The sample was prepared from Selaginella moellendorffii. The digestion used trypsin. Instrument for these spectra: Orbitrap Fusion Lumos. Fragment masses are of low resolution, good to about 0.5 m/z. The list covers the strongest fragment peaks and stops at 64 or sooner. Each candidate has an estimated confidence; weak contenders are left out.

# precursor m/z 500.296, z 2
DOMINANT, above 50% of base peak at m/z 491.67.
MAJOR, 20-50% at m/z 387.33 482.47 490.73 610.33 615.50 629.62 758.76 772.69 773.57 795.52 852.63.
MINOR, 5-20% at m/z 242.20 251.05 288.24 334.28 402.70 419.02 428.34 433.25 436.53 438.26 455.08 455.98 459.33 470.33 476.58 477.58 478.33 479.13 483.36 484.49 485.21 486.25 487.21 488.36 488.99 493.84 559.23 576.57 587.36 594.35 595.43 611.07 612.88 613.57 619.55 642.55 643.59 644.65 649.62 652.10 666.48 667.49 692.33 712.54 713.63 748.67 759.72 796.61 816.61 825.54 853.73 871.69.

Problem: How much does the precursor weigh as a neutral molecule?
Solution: 998.577 Da [(m/z − 1.00728) × 2].

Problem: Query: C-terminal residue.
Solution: That is arginine (R).

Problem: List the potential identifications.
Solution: AGLEELVLR
Probability: 99%

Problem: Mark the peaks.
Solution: 242.20 [b3], 251.05 [y4++], 288.24 [y2], 387.33 [y3], 436.53 [y7++], 491.67 [parent-H2O++], 613.57 [b6], 629.62 [y5], 712.54 [b7], 713.63 [b7 isotope], 758.76 [y6], 759.72 [y6 isotope], 825.54 [b8], 871.69 [y7]

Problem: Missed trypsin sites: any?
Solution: Count: 0.

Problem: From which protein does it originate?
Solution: Aminotransferase class I/classII large domain-containing protein (SELMODRAFT_154248, D8SCG2), residues 398 to 406 (other genes whose proteins hold it: 1).

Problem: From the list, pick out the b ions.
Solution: b3, b6, b7 and b8.

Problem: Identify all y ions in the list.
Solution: y2, y3, y4, y5, y6 and y7.